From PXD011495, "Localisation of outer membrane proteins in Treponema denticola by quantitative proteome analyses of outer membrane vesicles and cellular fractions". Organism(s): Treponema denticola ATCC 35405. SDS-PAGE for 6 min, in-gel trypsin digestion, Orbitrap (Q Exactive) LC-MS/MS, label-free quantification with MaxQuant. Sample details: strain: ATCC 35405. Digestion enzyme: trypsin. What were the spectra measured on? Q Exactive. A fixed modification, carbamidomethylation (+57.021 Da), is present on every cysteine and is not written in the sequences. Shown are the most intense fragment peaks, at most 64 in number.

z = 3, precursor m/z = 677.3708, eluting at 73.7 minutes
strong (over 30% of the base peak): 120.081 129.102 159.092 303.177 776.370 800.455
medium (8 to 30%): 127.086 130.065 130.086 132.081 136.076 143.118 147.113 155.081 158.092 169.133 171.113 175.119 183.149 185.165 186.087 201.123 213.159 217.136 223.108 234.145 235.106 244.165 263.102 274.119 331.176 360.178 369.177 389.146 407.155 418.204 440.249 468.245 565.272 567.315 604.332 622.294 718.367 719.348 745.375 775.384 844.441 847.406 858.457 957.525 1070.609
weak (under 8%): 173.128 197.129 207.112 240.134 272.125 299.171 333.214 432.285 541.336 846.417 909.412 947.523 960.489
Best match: VLTDTKADLLIAGPGFN(deam)AGR [99%]
PTMs: deamidation on N17
Monoisotopic mass: 2029.0844 Da
Bonds covered: 12 of 19
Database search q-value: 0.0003
Species: Treponema denticola
Observed mass: 2029.091 Da
Residues the ladder does not order: V1-L2, T3-D8, A18-G19
Assigned peaks:
m/z 120.081: imm F
m/z 303.177: y(3)
m/z 776.370: y(8)
m/z 185.165: a(2)
m/z 847.406: y(9)
m/z 418.204: y(4)
m/z 719.348: y(7)
m/z 175.119: y(1)
m/z 622.294: y(6)
m/z 263.102: int(FN(deam))
m/z 360.178: y(7)++
m/z 957.525: b(9)
m/z 155.081: int(GP)
m/z 158.092: y(1)-NH3
m/z 213.159: b(2)
m/z 1070.609: b(10)
m/z 235.106: int(FN(deam)-CO)
m/z 565.272: y(5)
m/z 127.086: int(GP-CO)
m/z 844.441: b(8)
m/z 960.489: y(10)